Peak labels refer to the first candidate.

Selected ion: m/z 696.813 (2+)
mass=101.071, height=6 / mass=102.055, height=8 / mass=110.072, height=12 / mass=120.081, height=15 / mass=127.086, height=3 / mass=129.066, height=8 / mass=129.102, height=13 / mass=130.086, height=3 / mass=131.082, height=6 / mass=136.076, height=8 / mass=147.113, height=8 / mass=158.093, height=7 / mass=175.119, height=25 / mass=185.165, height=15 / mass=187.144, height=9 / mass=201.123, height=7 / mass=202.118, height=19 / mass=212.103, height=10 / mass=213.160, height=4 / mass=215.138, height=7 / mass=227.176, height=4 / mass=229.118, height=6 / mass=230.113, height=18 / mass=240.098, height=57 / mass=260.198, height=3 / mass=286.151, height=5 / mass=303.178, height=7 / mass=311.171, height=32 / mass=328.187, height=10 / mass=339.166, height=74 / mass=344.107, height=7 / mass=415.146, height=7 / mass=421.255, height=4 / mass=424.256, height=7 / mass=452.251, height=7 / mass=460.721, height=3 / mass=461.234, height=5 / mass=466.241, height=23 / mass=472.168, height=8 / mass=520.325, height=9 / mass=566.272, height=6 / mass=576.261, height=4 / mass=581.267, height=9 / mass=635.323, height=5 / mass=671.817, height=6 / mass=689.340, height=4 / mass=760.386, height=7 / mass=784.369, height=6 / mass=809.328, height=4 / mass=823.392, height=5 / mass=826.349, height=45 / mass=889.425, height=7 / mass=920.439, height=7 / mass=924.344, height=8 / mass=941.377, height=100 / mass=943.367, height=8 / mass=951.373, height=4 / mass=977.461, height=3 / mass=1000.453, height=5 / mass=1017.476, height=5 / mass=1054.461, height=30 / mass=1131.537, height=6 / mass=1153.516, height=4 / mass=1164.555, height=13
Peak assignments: {"y1 +R": 175.12, "y2 +Q": 303.18, "y3 +Y": 466.24, "y4 +D": 581.27, "y6 +MN": 826.35, "y7 +D": 941.38, "y8 +I": 1054.46, "b2 +(pyro)-QQ": 240.10, "b3 +V": 339.17, "b4 +I": 452.25, "y1-NH3": 158.09, "y2-NH3": 286.15, "y6-NH3": 809.33, "y7-NH3": 924.34, "a2": 212.10, "a3": 311.17, "a4": 424.26, "internal VI-CO": 185.17, "internal ID-CO": 201.12, "internal VI": 213.16, "internal ID": 229.12, "internal VID": 328.19, "immonium Q": 101.07, "immonium Y": 136.08}
Best hit: (pyro)-QQVIDMNDYQR
Certainty: 0.99
Lower-ranked matches: -
Monoisotopic mass: 1391.6140 Da | Explained intensity: 64% | Backbone bonds with an ion: 8 of 10 | Protein match: UDP-glucose 6-dehydrogenase (UGDH, O60701) | Position in protein: 301-311

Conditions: The sample is from Homo sapiens. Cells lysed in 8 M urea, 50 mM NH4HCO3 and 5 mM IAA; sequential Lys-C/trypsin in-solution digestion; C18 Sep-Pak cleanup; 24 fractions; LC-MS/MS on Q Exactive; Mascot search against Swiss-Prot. MS2 fragmentation method: HCD.